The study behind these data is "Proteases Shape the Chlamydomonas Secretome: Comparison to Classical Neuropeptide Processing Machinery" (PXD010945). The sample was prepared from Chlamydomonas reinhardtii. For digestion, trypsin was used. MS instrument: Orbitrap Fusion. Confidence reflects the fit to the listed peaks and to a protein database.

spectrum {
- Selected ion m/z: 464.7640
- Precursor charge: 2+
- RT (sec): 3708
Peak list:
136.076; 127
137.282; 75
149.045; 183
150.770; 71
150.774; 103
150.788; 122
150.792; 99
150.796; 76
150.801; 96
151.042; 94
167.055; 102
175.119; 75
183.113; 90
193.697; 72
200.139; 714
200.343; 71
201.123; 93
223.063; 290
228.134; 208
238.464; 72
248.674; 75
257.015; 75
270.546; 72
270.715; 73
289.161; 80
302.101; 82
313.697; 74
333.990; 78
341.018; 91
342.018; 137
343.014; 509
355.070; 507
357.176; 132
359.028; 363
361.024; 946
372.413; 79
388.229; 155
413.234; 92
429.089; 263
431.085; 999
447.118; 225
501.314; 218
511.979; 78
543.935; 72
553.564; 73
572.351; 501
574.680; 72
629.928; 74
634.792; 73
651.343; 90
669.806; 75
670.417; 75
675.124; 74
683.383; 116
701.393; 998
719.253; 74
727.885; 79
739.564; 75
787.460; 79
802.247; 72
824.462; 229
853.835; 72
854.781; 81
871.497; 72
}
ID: NLEALVNR 98%
Modifications: none
Molecular formula: C39H69N13O13
Error: -0.4 ppm
Explained intensity: 28%
Cleavages seen: 6 of 7
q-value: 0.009
Protein match: Clp R domain-containing protein (CHLRE_02g090850v5, A0A2K3E193)
Residues: 183-190
Taxon: Chlamydomonas reinhardtii
Neutral mass: 927.513 Da
Order not shown by the fragments: N1-L2
Ion assignments:
175.119: y1
200.139: a2
228.134: b2
289.161: y2
357.176: b3
388.229: y3
501.314: y4
572.351: y5
683.383: y6-18
701.393: y6